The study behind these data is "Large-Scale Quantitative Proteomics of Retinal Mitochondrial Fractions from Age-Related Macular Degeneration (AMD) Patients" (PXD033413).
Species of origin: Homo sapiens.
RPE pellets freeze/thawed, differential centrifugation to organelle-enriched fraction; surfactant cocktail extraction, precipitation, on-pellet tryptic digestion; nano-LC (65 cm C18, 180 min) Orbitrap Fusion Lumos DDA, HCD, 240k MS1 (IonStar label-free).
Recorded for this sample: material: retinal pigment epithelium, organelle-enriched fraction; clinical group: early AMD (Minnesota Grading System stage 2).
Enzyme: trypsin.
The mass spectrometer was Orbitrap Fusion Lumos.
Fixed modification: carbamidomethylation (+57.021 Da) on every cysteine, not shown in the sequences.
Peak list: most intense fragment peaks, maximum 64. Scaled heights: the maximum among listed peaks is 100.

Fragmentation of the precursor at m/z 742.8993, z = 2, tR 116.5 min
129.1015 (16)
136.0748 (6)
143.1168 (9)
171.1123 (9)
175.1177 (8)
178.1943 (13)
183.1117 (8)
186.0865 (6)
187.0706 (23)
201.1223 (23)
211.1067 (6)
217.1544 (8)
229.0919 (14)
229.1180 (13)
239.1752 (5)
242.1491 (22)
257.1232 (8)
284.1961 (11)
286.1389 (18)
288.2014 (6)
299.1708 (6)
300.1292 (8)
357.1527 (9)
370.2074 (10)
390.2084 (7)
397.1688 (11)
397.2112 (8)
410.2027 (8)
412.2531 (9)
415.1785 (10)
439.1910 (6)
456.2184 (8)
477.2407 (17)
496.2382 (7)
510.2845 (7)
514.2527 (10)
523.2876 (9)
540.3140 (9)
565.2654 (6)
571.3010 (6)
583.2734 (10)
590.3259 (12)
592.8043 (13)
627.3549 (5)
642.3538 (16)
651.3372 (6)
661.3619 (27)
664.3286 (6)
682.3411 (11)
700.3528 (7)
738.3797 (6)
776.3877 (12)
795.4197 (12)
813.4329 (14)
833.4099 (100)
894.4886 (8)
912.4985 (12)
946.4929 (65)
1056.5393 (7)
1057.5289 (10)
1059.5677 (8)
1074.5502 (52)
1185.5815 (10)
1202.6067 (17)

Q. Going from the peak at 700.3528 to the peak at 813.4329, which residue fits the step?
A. The gap amounts to 113.0801; the matching residue is leucine or isoleucine (L/I) at residue mass 113.0841.

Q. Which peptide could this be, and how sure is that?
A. EVGEVSVLVNNAGVV - 0.99

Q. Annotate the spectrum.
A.
a2 201.12
b2-H2O 211.11
y2 217.15
b2 229.12
b3 286.14
int NNA 300.13
int NNAG 357.15
b4-H2O 397.17
b4 415.18
b5-H2O 496.24
b5 514.25
b6-H2O 583.27
b7-H2O 682.34
b7 700.35
b8-H2O 795.42
b8 813.43
b9-H2O 894.49
b9 912.50